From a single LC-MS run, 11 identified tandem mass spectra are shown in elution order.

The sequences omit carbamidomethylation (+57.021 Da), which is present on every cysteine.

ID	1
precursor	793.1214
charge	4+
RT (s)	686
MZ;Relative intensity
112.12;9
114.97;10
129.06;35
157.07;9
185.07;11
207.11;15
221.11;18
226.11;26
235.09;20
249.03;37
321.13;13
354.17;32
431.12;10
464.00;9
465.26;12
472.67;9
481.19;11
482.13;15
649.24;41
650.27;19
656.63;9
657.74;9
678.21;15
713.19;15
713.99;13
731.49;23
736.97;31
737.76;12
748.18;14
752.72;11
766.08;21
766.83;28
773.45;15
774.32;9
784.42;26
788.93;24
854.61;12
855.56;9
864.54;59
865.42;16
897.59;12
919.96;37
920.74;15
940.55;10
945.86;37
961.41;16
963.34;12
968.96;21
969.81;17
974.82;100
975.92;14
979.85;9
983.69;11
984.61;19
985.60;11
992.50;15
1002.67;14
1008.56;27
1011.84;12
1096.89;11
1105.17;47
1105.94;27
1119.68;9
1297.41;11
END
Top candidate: M[+15.9949]TSGSKPQQPQQQPVPHPSASNSSASGMSSK [90%]
Chemical formula: C128H209N41O49S2
Precursor error: +0.0 ppm
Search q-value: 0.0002
Precursor neutral mass: 3168.456 Da
Matched peaks: 129.06: y(1)-H2O; 221.11: a(2); 249.03: b(2); 321.13: y(3); 481.19: b(9)++; 649.24: y(14)++ or y(7)-H2O; 736.97: y(22)+++; 766.83: y(16)++; 788.93: precursor-H2O++++; 864.54: y(18)++; 897.59: y(26)+++; 945.86: y(28)+++; 961.41: b(9); 974.82: y(29)+++; 992.50: y(20)++; 1008.56: b(30)+++ or y(30)+++; 1105.17: y(22)++; 1297.41: y(14)

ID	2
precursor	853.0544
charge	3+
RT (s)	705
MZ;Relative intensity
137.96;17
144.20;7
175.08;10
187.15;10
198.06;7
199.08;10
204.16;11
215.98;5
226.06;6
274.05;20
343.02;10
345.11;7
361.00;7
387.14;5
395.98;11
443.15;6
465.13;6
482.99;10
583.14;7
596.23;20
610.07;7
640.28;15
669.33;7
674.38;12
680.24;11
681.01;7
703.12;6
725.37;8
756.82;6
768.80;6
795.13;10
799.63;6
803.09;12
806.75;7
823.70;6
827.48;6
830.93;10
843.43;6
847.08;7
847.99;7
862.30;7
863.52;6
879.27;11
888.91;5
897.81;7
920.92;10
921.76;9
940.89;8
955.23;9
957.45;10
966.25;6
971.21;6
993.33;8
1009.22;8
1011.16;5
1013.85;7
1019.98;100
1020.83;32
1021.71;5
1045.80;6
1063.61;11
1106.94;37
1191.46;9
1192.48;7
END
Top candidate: ASGESSPTSSSSVDSPTNTSSDSVKR [90%]
Chemical formula: C99H165N31O48
Precursor error: -0.4 ppm
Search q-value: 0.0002
Precursor neutral mass: 2556.141 Da
Matched peaks: 175.08: y(1); 198.06: b(3)-H2O; 215.98: b(3); 345.11: b(4); 596.23: y(11)++; 640.28: b(14)++; 680.24: y(20)+++; 830.93: b(18)-H2O++; 847.08: precursor-H2O+++; 862.30: y(8)-NH3; 879.27: y(8); 920.92: y(18)++; 993.33: y(9); 1019.98: y(20)++; 1063.61: y(21)++; 1106.94: y(22)++; 1191.46: y(11); 1192.48: y(11) isotope

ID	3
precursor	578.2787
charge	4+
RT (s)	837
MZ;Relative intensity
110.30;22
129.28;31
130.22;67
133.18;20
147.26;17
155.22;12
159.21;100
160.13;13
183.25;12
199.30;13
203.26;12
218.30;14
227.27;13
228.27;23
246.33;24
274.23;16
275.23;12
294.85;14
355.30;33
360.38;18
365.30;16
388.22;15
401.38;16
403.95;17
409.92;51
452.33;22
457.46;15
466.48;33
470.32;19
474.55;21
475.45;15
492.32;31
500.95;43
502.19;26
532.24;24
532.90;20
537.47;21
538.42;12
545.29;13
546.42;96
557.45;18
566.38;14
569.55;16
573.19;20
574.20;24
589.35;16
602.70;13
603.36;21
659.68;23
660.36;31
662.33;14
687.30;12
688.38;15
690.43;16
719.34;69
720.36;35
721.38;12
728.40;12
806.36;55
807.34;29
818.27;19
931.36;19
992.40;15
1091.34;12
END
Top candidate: LNHNHSDICINWSGGLHHAK [99%]
Chemical formula: C99H148N34O29S
Precursor error: -0.7 ppm
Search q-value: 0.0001
Precursor neutral mass: 2309.086 Da
Matched peaks: 110.30: immonium H; 129.28: y(1)-H2O; 147.26: y(1); 159.21: immonium W; 183.25: b(3)++; 218.30: y(2); 228.27: b(2); 355.30: y(3); 360.38: y(7)++; 365.30: b(3); 403.95: y(8)++; 409.92: b(7)++; 466.48: b(8)++; 492.32: y(4); 546.42: b(9)++; 569.55: b(15)+++; 574.20: precursor-H2O++++; 602.70: b(10)++; 662.33: y(6); 690.43: y(12)++; 719.34: y(7); 720.36: y(7) isotope; 806.36: y(8); 807.34: y(8) isotope; 818.27: b(7); 931.36: b(8); 992.40: y(9); 1091.34: b(9)

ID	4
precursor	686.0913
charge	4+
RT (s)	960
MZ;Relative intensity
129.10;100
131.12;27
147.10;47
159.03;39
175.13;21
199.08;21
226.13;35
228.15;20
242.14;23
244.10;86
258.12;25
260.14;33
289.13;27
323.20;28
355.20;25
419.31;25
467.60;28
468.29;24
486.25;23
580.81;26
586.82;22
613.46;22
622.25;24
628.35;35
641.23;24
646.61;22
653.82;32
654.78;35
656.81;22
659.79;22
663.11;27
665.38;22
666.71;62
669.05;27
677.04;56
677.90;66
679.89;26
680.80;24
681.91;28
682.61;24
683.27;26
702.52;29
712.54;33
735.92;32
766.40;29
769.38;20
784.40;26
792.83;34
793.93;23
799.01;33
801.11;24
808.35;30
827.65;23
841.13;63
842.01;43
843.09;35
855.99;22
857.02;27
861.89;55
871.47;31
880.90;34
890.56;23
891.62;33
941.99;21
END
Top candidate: TGGGGQEHVHTVIMTHDLNNAQSIPK [90%]
Chemical formula: C115H185N37O39S
Precursor error: +0.4 ppm
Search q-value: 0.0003
Precursor neutral mass: 2740.336 Da
Matched peaks: 129.10: y(1)-H2O; 131.12: a(2); 147.10: y(1); 159.03: b(2); 226.13: y(2)-H2O; 244.10: y(2); 580.81: b(12)++ or b(17)-H2O+++; 681.91: precursor-H2O++++; 841.13: y(15)++; 861.89: y(24)+++; 871.47: y(8); 880.90: y(25)+++; 891.62: y(16)++

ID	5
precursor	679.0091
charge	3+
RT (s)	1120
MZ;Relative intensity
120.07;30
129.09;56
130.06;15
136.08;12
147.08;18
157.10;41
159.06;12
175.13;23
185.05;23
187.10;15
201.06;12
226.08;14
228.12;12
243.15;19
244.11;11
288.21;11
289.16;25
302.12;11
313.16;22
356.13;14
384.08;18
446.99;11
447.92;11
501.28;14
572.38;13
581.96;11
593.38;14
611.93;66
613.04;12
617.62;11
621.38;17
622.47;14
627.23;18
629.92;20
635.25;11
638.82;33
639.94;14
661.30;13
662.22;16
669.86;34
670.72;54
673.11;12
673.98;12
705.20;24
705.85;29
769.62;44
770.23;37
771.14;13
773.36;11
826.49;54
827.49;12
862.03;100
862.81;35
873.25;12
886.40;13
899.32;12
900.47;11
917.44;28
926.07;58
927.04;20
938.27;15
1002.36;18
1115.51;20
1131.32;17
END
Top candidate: ALQALEAANMVERHPDGGR [99%]
Chemical formula: C84H139N29O28S
Precursor error: -0.5 ppm
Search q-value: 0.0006
Precursor neutral mass: 2034.005 Da
Matched peaks: 157.10: a(2) or y(1)-H2O; 175.13: y(1); 185.05: b(2); 289.16: y(3); 313.16: b(3); 384.08: b(4); 446.99: y(12)+++; 501.28: y(5); 669.86: y(12)++; 673.11: precursor-H2O+++; 705.20: y(13)++; 769.62: y(14)++; 826.49: y(15)++; 862.03: y(16)++; 926.07: y(17)++

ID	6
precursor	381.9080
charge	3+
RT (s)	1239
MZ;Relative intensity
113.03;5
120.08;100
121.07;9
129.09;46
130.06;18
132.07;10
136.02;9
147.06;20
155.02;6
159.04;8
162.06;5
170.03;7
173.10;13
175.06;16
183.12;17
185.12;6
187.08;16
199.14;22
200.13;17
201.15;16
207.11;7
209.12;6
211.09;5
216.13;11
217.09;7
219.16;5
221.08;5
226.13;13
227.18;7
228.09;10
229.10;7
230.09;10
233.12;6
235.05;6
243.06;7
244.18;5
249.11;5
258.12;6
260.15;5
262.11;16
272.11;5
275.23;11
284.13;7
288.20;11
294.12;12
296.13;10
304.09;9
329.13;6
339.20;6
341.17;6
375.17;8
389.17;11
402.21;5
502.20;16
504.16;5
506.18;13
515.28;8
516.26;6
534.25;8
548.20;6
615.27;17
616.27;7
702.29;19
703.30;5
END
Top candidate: TNLISLLNKK [90%]
Chemical formula: C51H94N14O15
Precursor error: -0.1 ppm
Precursor neutral mass: 1142.702 Da
Matched peaks: 129.09: y(1)-H2O; 147.06: y(1); 216.13: b(2); 258.12: y(2)-NH3; 275.23: y(2); 329.13: b(3); 389.17: y(3); 502.20: y(4); 615.27: y(5); 616.27: y(5) isotope; 702.29: y(6); 703.30: y(6) isotope

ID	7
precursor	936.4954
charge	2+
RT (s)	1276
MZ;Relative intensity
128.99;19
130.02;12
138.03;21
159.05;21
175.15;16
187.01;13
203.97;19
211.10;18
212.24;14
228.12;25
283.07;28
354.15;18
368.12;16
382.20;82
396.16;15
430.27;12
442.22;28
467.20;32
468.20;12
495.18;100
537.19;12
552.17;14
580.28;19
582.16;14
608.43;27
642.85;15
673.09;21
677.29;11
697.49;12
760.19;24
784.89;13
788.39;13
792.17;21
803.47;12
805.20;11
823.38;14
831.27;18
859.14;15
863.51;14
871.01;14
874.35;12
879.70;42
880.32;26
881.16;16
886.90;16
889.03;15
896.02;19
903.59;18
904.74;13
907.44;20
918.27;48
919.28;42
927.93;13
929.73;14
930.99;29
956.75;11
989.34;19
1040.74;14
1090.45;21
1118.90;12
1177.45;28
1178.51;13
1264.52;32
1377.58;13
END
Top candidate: IPGGAVISSTASASSGSPGLR [99%]
Chemical formula: C78H134N24O29
Precursor error: +0.7 ppm
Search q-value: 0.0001
Precursor neutral mass: 1870.976 Da
Matched peaks: 175.15: y(1); 211.10: b(2); 368.12: a(5); 396.16: b(5); 442.22: y(4); 467.20: a(6); 495.18: b(6); 580.28: a(7); 677.29: b(8)-H2O; 760.19: y(8); 831.27: y(9); 879.70: y(20)++; 918.27: y(10); 989.34: y(11); 1090.45: y(12); 1177.45: y(13); 1178.51: y(13) isotope; 1264.52: y(14); 1377.58: y(15)

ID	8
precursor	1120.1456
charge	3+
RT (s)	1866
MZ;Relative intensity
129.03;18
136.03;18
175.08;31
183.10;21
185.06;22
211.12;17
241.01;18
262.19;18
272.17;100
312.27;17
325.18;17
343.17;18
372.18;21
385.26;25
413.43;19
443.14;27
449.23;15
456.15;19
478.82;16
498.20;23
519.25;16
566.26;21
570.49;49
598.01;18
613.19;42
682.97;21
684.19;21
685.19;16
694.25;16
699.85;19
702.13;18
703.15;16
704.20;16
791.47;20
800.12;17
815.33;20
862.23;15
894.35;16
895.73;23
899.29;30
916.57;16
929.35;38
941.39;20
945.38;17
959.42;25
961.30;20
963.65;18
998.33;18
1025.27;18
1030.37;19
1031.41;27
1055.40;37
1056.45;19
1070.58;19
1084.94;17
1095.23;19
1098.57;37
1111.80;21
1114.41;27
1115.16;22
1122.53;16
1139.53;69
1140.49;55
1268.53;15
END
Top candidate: SSGGTAGNSPDNEDDDGGAAGEEEPINMADLLPR [90%]
Chemical formula: C133H208N40O60S
Precursor error: -0.8 ppm
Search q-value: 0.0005
Precursor neutral mass: 3357.415 Da
Matched peaks: 175.08: y(1); 272.17: y(2); 385.26: y(3); 443.14: b(6)-H2O; 498.20: y(4); 570.49: y(10)++; 613.19: y(5); 684.19: y(6); 702.13: b(9)-NH3; 815.33: y(7); 929.35: y(8); 1114.41: precursor-H2O+++; 1122.53: y(10)-NH3; 1139.53: y(10); 1140.49: y(10) isotope; 1268.53: y(11)

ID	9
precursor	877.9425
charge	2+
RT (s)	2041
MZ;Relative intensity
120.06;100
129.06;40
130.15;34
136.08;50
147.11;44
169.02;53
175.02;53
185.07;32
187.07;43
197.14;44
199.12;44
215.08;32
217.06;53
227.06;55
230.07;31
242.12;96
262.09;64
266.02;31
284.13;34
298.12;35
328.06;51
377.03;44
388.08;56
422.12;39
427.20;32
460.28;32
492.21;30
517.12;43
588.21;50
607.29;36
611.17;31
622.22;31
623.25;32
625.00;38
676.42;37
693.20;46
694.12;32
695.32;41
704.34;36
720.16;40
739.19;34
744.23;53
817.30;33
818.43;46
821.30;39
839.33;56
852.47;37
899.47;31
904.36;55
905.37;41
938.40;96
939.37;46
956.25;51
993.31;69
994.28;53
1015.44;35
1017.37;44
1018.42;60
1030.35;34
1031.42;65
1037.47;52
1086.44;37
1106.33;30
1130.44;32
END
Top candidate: FNTFDIICGVAELQK [99%]
Chemical formula: C79H123N19O24S
Precursor error: -0.3 ppm
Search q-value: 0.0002
Precursor neutral mass: 1753.870 Da
Matched peaks: 147.11: y(1); 262.09: b(2); 388.08: y(3); 492.21: b(4)-H2O; 517.12: y(4); 588.21: y(5); 623.25: y(11)++; 625.00: b(5); 744.23: y(7); 904.36: y(8); 1017.37: y(9); 1130.44: y(10)

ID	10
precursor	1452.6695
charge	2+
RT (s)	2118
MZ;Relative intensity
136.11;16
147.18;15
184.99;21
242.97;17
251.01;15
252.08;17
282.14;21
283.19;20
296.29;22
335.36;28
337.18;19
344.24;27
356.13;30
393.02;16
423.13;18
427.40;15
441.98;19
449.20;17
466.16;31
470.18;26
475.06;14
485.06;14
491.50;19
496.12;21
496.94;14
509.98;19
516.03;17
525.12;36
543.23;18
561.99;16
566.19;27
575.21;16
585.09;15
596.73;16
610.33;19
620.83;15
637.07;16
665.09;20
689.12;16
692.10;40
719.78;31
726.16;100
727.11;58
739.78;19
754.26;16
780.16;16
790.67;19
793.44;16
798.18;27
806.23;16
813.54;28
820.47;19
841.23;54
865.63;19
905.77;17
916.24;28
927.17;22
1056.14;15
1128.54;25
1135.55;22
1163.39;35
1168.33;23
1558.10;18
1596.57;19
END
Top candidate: HGGLCLVQTTDFFYPIVDDPYMMGK [90%]
Chemical formula: C132H194N30O38S3
Precursor error: -3.0 ppm
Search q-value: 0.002
Precursor neutral mass: 2903.324 Da
Matched peaks: 136.11: immonium Y; 147.18: y(1); 252.08: b(3); 337.18: a(4); 466.16: y(4); 525.12: b(5); 610.33: a(6); 726.16: y(6); 727.11: y(6) isotope; 820.47: b(14)++; 841.23: y(7); 1168.33: y(10)

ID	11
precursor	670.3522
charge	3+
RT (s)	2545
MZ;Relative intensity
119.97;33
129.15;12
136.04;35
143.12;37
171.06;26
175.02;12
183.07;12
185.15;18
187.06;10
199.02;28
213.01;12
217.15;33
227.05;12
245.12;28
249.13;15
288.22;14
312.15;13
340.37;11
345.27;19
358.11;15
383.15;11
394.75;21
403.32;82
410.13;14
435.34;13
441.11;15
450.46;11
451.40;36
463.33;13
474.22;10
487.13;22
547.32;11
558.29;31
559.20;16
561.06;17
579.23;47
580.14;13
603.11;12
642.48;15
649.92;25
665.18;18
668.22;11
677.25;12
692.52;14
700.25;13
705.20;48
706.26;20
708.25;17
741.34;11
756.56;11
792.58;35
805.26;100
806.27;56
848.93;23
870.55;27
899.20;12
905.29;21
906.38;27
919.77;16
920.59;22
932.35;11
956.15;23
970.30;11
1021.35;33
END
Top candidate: GIPFLEAFLTDPEQYLR [99%]
Chemical formula: C95H141N21O27
Precursor error: +2.1 ppm
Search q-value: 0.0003
Precursor neutral mass: 2008.035 Da
Matched peaks: 119.97: immonium F; 136.04: immonium Y; 143.12: a(2); 171.06: b(2); 175.02: y(1); 288.22: y(2); 403.32: y(6)++; 451.40: y(3); 579.23: y(4); 580.14: y(4) isotope; 603.11: b(11)++; 642.48: b(12)-H2O++; 677.25: y(11)++; 708.25: y(5); 741.34: y(12)++; 805.26: y(6); 806.27: y(6) isotope; 919.77: y(15)++; 1021.35: y(8)

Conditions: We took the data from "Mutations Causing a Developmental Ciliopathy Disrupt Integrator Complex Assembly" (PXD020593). The study covers Drosophila melanogaster and Homo sapiens. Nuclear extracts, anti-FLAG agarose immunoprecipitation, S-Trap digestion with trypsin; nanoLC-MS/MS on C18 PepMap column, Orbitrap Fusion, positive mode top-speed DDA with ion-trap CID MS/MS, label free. The sample: strain: S2. The sample was digested using trypsin. Recorded on Orbitrap Fusion. Fragments were measured at unit resolution, so match them within 0.5 m/z.